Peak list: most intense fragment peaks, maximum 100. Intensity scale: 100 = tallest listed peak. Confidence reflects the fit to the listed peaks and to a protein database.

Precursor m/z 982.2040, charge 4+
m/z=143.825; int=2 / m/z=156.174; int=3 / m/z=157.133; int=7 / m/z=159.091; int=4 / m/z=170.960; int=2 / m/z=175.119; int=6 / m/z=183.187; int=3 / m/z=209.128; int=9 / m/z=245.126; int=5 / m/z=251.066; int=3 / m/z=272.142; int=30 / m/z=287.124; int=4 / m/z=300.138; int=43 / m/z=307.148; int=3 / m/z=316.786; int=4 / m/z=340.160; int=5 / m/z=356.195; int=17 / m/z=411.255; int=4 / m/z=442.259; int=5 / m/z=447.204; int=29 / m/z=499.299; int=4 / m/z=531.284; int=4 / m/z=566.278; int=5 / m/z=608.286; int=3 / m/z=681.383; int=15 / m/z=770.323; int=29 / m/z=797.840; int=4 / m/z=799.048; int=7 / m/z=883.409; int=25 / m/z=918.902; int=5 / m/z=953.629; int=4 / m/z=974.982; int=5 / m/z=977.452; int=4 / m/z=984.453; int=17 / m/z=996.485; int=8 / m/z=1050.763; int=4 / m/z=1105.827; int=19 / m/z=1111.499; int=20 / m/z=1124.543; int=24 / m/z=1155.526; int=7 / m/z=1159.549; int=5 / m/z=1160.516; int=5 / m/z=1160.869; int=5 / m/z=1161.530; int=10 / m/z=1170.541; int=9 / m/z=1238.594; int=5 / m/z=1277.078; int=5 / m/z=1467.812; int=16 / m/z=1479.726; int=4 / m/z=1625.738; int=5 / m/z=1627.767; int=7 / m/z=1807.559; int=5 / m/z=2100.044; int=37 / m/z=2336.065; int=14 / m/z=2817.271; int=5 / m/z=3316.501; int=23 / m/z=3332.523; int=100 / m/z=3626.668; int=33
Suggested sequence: [Delta:H(2)C(2)]-LC[Carbamidomethyl]FFPFVENGHSESSGQTHLEGDTVQIIC[Carbamidomethyl]NTGYR
Assignment confidence: 0.40
Neutral mass: 3924.787 Da
Peak annotations: 175.119 -> y1 | 245.126 -> int(FP) | 272.142 -> a2 | 300.138 -> b2 | 447.204 -> b3 | 770.323 -> y6 | 883.409 -> y7 | 977.452 -> b26^3 | 996.485 -> y8 | 1111.499 -> y30^3 | 1124.543 -> y9 | 1159.549 -> y21-H2O^2 | 1160.516 -> y31^3 | 1625.738 -> y14 | 2336.065 -> y21 | 3316.501 -> b29 | 3332.523 -> y30 | 3626.668 -> y32

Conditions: The sample derives from Homo sapiens. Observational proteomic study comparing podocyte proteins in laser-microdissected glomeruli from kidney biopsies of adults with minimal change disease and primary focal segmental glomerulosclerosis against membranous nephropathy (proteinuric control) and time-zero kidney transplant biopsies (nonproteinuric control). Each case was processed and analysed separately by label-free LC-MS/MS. The sample: material: kidney glomeruli (laser-microdissected, FFPE biopsy); clinical group: membranous nephropathy. The proteins were cleaved with trypsin. Mass spectrometer: Q Exactive.